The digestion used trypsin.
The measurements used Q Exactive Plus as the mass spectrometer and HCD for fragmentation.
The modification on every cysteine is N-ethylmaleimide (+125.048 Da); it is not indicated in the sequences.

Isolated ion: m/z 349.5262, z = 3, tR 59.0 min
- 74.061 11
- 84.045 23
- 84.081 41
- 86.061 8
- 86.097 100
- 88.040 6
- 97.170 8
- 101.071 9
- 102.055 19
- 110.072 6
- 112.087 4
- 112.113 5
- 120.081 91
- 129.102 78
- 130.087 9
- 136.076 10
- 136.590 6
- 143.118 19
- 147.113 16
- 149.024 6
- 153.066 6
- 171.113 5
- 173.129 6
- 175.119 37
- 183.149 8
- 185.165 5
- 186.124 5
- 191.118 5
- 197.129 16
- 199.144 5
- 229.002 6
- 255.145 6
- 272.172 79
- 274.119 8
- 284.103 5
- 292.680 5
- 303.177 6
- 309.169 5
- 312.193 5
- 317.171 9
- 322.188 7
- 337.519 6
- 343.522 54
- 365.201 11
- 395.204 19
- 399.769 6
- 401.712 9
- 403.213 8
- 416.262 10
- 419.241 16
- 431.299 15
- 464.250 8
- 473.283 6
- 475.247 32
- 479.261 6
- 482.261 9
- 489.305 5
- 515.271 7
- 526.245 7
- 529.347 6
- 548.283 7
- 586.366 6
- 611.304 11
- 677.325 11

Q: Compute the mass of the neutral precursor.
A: A neutral mass of 1045.557 Da follows from (m/z − 1.00728) × 3.

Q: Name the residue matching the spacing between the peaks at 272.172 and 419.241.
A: Observed difference: 147.069. Matching residue: phenylalanine (F). Residue mass: 147.068.

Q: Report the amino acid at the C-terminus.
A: R = arginine.

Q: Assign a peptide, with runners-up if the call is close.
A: {"QIKEEFPR": "99%"}

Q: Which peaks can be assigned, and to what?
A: imm E-H2O = 84.045, imm K-NH3 = 84.081, imm L/I = 86.097, a1 = 101.071, imm E = 102.055, imm R-NH3 = 112.087, imm F = 120.081, y2^2 = 136.590, y1 = 175.119, y2-NH3 = 255.145, y2 = 272.172, parent-H2O^3 = 343.522, y6^2 = 403.213, y3 = 419.241, b4-NH3 = 482.261, y4 = 548.283, b5-NH3 = 611.304, y5 = 677.325

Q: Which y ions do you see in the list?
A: y1, y2, y3, y4, y5 and y6.

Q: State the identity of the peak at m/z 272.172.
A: m/z: 272.172 | Ion: y2 | Description: the last 2 residues (PR), charge 1+

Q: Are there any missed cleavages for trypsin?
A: 1 (after K3).